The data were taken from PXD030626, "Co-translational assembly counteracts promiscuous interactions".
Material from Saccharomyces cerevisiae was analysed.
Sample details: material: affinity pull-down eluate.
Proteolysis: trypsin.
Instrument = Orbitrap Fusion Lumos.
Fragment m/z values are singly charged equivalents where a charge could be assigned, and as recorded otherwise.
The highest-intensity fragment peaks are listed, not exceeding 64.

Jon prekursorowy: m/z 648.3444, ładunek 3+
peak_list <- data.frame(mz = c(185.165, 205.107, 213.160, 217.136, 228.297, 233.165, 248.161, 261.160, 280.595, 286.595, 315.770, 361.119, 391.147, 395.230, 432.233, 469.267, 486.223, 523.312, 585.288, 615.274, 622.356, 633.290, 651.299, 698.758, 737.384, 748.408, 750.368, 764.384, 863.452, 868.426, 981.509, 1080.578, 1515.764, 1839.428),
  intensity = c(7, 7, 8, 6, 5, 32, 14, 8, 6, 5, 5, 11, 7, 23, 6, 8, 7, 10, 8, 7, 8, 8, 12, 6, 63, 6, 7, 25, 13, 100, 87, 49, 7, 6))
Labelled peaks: 185.165 int. LV-CO, 213.160 int. LV, 233.165 a2, 248.161 y2, 261.160 b2, 361.119 int. MDN, 391.147 int. SSSE, 395.230 y3, 622.356 y5, 633.290 b6-H2O, 651.299 b6, 737.384 y6, 764.384 b7, 863.452 b8, 868.426 y7, 981.509 y8, 1080.578 y9
Peptide: FISSSELVVLMDNIFTK (prob. 99%)
PTMs: none
Formula: C89H143N19O27S
Calculated mass: 1942.0122 Da
Backbone bonds with an ion: 10 of 16
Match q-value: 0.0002
Protein match: ADP-ribosylation factor guanine nucleotide-exchange factor SEC7 (SEC7, P11075)
Location: 1261-1277
Order not fixed by the main ion series: F1-I2, S3-E6, N13-I14, T16-K17